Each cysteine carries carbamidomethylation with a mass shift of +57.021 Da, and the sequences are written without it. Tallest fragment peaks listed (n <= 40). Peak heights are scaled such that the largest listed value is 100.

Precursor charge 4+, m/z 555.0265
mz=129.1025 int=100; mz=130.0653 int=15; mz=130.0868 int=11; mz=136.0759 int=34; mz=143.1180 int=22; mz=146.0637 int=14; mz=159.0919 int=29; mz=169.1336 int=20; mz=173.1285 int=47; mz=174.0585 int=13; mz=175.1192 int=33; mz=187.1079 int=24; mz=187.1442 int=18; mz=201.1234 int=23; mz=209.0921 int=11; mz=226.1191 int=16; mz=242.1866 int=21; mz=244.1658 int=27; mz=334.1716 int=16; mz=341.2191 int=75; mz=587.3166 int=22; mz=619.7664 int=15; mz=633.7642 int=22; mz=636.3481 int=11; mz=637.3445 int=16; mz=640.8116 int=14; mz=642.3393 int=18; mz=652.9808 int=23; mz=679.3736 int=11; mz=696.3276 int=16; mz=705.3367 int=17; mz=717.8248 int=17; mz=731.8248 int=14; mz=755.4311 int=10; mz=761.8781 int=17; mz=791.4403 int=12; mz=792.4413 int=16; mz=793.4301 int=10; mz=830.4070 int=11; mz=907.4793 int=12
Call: DKQWHLEGSFPVLATEPPK with a potassium ion in place of a proton (+37.956 Da) (unlocalised) 0.40; or none of these 0.60
Measured neutral mass: 2216.077 Da
Peak labels: 129.1025 is y1-H2O, 130.0868 is y1-NH3, 159.0919 is imm W, 226.1191 is b2-H2O, 244.1658 is y2, 341.2191 is y3, 633.7642 is b10++, 642.3393 is y6, 696.3276 is y13-H2O++, 705.3367 is y13++, 731.8248 is b12++, 755.4311 is y7, 761.8781 is y14++, 830.4070 is y15++

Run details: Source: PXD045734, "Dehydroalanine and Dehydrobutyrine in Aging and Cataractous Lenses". The material is from Homo sapiens. Conditions of this sample: material: lens fiber cells; extract: urea-insoluble fraction; lens region: inner nucleus. Proteins were proteolysed with trypsin. These are HCD spectra acquired on Q Exactive.